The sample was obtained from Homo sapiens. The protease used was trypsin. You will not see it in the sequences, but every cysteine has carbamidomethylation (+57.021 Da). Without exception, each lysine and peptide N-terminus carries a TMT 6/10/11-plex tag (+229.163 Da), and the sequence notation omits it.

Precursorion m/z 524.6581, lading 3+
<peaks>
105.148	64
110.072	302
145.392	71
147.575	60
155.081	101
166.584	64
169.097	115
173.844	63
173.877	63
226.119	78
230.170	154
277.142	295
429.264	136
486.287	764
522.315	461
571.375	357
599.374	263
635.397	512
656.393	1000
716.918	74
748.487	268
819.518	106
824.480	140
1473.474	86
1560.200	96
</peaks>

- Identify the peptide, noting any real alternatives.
  AQGLGPALLHRPL
P(correct): 99%

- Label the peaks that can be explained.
  522.315: y4 | 635.397: y5 | 748.487: y6 | 819.518: y7 | 429.264: b2 | 486.287: b3 | 599.374: b4 | 656.393: b5 | 824.480: b7 | 571.375: a4 | 155.081: int(GP) | 169.097: int(PA) | 226.119: int(GPA) | 110.072: Imm-H | 230.170: whole tag

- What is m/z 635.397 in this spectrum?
  The signal at m/z 635.397 is annotated y5: the last 5 residues (LHRPL), charge 1+.